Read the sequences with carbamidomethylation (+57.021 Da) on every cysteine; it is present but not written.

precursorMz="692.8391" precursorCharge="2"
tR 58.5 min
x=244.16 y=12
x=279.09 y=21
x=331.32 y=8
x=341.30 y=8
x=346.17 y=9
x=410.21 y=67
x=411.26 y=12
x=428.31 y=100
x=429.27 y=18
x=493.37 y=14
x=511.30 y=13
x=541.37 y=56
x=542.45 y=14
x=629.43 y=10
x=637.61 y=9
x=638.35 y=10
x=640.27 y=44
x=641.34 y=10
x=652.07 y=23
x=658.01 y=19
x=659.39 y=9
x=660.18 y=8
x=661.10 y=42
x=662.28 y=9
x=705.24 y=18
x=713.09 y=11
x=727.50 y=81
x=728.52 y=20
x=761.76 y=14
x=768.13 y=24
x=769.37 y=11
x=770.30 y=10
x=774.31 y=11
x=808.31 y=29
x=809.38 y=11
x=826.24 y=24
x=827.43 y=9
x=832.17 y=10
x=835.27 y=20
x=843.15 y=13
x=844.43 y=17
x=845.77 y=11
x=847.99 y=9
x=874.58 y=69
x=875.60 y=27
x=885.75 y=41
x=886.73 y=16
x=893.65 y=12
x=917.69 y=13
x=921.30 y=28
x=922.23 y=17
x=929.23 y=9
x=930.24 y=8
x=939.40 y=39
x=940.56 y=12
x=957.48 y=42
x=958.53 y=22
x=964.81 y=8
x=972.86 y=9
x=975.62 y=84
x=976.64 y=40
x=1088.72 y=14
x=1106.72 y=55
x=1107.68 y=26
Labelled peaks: {"244.16": "y2", "279.09": "b2", "331.32": "y3", "410.21": "b3", "428.31": "y4", "429.27": "y4 iso1", "511.30": "b4", "541.37": "y5", "542.45": "y5 iso1", "640.27": "b5-18 or y6", "727.50": "y7", "728.52": "y7 iso1", "844.43": "b7", "874.58": "y8", "875.60": "y8 iso1", "939.40": "b8-18", "940.56": "b8-18 iso1", "957.48": "b8", "975.62": "y9", "976.64": "y9 iso1", "1106.72": "y10", "1107.68": "y10 iso1"}
Rank 1: M[+15.9949]MMTFSVIPSPK, favoured; else MM[+15.9949]MTFSVIPSPK, outside chance
Measured neutral mass: 1383.664 Da

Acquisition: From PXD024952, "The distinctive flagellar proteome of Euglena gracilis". The sample under study is from Euglena gracilis. Conditions of this sample: strain: Z1; medium: Hutner's medium; material: flagellar fraction. The proteins were cleaved with trypsin. Mass spectrometer: LTQ Orbitrap Velos. Fragmentation method: CID. Low-resolution MS/MS; allow 0.5 m/z on fragment masses.